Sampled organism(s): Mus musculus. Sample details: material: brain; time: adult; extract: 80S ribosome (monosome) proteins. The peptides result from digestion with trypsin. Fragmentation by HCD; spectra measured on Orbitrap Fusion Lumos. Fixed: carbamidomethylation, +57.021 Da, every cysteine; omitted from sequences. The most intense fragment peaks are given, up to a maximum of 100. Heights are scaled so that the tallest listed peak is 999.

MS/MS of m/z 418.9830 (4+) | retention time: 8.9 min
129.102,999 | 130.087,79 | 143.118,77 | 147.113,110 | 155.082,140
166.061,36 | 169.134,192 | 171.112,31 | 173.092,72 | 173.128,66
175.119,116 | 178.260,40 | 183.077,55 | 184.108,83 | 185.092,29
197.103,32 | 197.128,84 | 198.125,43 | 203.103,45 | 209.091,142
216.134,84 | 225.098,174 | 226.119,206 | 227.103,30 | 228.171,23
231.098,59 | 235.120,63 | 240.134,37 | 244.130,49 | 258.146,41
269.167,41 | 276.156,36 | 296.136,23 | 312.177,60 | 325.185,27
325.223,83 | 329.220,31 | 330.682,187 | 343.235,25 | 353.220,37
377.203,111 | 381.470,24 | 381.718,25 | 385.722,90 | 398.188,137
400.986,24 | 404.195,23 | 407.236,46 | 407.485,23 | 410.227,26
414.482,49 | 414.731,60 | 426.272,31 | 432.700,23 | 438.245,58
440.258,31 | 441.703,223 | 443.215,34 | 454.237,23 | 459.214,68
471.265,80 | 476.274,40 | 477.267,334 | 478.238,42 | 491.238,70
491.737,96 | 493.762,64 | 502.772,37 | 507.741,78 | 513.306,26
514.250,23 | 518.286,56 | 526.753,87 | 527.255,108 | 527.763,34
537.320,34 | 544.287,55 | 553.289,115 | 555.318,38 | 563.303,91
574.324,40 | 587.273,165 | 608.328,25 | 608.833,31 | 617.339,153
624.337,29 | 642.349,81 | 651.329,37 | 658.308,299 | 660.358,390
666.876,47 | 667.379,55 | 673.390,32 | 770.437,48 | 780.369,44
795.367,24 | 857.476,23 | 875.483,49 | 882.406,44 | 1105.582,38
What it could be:
#1 DKPVKTESKPSVTEK	0.99
Mods: none
Precursor error: -0.8 ppm
Intensity explained: 51%
Bond coverage: 12 of 14
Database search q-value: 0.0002
Protein's organism: Mus musculus
Marked peaks: y1 147.11, y2 276.16, y3 377.20, y4 476.27, y5 563.30, y6 660.36, y6 2+ 330.68, y8 875.48, y8 2+ 438.25, y9 2+ 502.77, y10 1105.58, y10 2+ 553.29, y11 2+ 617.34, y12 2+ 666.88, y13 3+ 477.27, b2 244.13, b4 440.26, y1-H2O 129.10, y1-NH3 130.09, y2-H2O 258.15, y6-H2O 642.35, y7-H2O 770.44, y7-H2O 2+ 385.72, y8-H2O 857.48, y9-H2O 2+ 493.76, y10-H2O 2+ 544.29, y11-H2O 2+ 608.33, y11-NH3 2+ 608.83, b2-H2O 226.12, b2-NH3 227.10, a2 216.13, parent-H2O 4+ 414.48, parent-NH3 4+ 414.73, internal KPV 325.22, internal VKT 329.22, internal PVKT 426.27, internal PSVTE 514.25, internal PVKTE 555.32, y12 2+ iso1 667.38